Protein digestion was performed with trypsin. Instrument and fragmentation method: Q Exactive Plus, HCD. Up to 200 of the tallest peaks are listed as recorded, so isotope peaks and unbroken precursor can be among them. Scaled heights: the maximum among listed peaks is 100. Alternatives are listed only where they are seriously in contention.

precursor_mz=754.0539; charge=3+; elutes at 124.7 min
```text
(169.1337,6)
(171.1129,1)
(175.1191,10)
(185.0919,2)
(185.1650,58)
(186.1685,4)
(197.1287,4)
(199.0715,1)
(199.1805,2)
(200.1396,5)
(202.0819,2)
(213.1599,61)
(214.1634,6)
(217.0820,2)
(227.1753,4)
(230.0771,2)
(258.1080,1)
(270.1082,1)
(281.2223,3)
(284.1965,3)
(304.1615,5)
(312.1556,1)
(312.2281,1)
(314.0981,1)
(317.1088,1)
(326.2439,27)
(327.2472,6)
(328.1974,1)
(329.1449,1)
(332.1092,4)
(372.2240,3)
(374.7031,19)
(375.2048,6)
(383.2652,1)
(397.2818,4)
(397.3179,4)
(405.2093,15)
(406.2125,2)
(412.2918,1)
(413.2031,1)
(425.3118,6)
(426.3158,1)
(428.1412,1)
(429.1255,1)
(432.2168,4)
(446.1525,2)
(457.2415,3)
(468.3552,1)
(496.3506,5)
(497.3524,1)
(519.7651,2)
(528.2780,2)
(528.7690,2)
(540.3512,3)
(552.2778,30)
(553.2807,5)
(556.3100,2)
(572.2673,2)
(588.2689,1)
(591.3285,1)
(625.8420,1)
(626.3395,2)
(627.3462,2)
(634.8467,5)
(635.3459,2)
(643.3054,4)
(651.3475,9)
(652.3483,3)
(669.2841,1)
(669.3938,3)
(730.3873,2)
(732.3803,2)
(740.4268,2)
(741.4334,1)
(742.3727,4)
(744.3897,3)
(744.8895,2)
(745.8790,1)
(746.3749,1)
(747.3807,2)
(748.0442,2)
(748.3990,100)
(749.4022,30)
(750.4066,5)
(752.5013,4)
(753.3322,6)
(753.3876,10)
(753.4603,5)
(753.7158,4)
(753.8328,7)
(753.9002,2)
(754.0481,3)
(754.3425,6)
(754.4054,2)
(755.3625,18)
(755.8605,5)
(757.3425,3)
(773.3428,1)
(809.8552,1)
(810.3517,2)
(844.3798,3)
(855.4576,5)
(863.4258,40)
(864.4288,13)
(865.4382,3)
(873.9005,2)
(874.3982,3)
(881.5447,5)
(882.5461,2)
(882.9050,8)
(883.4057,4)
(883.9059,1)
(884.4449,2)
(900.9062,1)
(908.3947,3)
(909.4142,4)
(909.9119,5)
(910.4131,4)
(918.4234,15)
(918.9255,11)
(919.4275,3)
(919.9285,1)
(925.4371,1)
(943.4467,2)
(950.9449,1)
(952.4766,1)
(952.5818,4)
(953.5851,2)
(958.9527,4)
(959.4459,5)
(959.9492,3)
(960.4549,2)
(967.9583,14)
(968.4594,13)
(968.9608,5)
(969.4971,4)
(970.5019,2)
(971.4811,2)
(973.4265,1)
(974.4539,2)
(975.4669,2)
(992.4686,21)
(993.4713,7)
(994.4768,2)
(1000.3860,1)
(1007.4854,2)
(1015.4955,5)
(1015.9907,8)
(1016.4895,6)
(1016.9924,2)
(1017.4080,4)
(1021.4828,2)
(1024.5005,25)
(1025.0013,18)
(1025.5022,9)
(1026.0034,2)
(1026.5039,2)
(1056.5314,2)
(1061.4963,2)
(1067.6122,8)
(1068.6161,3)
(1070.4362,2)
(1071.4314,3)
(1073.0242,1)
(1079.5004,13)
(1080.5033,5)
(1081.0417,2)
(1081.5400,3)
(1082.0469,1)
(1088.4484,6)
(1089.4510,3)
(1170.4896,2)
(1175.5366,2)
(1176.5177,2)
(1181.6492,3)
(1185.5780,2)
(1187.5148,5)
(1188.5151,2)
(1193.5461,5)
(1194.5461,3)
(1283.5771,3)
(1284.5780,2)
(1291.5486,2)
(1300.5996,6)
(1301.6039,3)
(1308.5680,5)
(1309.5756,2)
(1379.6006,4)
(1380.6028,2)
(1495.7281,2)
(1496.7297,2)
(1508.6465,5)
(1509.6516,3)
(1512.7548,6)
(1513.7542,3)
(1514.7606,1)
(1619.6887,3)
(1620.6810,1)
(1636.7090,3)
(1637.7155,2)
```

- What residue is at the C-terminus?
  R (arginine).

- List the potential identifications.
  VLLVAKQEADNSEDPVFTER (99%)

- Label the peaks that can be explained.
  y6 at 748.3990; b2 at 213.1599; a2 at 185.1650; y7 at 863.4258; y6 isotope at 749.4022; y4 at 552.2778; b3 at 326.2439; y18(2+) at 1024.5005; y8 at 992.4686; y6(2+) at 374.7031; y18(2+) isotope at 1025.0013; y16(2+) at 918.4234; y3 at 405.2093; y17(2+) at 967.9583; y17(2+) isotope at 968.4594; y9 at 1079.5004; y7 isotope at 864.4288; y16(2+) isotope at 918.9255; y1 at 175.1191; y18(2+) 2nd isotope at 1025.5022; y5 at 651.3475; y18-NH3(2+) at 1015.9907; y15(2+) at 882.9050; b10 at 1067.6122; y8 isotope at 993.4713; y6(2+) isotope at 375.2048; b4 at 425.3118; int. PV-CO at 169.1337; y18-NH3(2+) isotope at 1016.4895; b14 at 1512.7548; b2 isotope at 214.1634; b3 isotope at 327.2472; y10 at 1193.5461; y18-H2O(2+) at 1015.4955; int. AK at 200.1396; b12(2+) at 634.8467; y2 at 304.1615; y6 2nd isotope at 750.4066; y4 isotope at 553.2807; y16-NH3(2+) at 909.9119; y9 isotope at 1080.5033; y11 at 1308.5680; y17(2+) 2nd isotope at 968.9608; y17-NH3(2+) at 959.4459; b5 at 496.3506; y13 at 1508.6465; b8 at 881.5447; y15(2+) isotope at 883.4057; int. PV at 197.1287; b9 at 952.5818; y16-H2O(2+) at 909.4142; int. LLVA at 397.2818; y16-NH3(2+) isotope at 910.4131; y7(2+) at 432.2168; a2 isotope at 186.1685; a4 at 397.3179; y12 at 1379.6006; y17-H2O(2+) at 958.9527; int. SED at 332.1092; int. LL at 227.1753; b14 isotope at 1513.7542; y17-NH3(2+) isotope at 959.9492; y10 isotope at 1194.5461; y13 isotope at 1509.6516; y5 isotope at 652.3483; y7 2nd isotope at 865.4382; y15-NH3(2+) at 874.3982; b10 isotope at 1068.6161; y14 at 1636.7090; y19(2+) isotope at 1081.5400; int. LVA at 284.1965; y14-NH3 at 1619.6887; int. AKQE at 457.2415; prec(3+) at 754.0481; y16(2+) 2nd isotope at 919.4275; b11 at 1181.6492; y18(2+) 3rd isotope at 1026.0034; y12 isotope at 1380.6028; y11 isotope at 1309.5756; int. LL-CO at 199.1805; b14-NH3 at 1495.7281; y18-NH3(2+) 2nd isotope at 1016.9924; int. NS at 202.0819; y19(2+) at 1081.0417; y3 isotope at 406.2125; y10-NH3 at 1176.5177; y8 2nd isotope at 994.4768; b8 isotope at 882.5461; int. DN at 230.0771; b14-NH3 isotope at 1496.7297; y17-NH3(2+) 2nd isotope at 960.4549; prec-H2O(3+) at 748.0442; y14 isotope at 1637.7155; y10-H2O at 1175.5366; b9 isotope at 953.5851; y15-H2O(2+) at 873.9005; b12(2+) isotope at 635.3459; int. DNSE at 446.1525; int. SE at 217.0820; y6-H2O at 730.3873; y9-H2O at 1061.4963; y11-NH3 at 1291.5486; y8-H2O at 974.4539; y14-NH3(2+) at 810.3517; b14 2nd isotope at 1514.7606; y15(2+) 2nd isotope at 883.9059; int. SED-H2O at 314.0981; y10-H2O(2+) at 588.2689; int. LVAK at 412.2918; y14-NH3 isotope at 1620.6810; y19(2+) 2nd isotope at 1082.0469; b12-H2O(2+) at 625.8420; int. QE at 258.1080; int. AKQ at 328.1974; a5 at 468.3552; int. SE-H2O at 199.0715; int. DPV at 312.1556; b4 isotope at 426.3158; y14-H2O(2+) at 809.8552; int. QEA at 329.1449; y16(2+) 3rd isotope at 919.9285; b5 isotope at 497.3524; int. VA at 171.1129; int. DNS at 317.1088; b11(2+) at 591.3285

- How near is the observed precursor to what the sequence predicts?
  Using the theoretical m/z of 754.0534, one obtains an error of +0.7 ppm.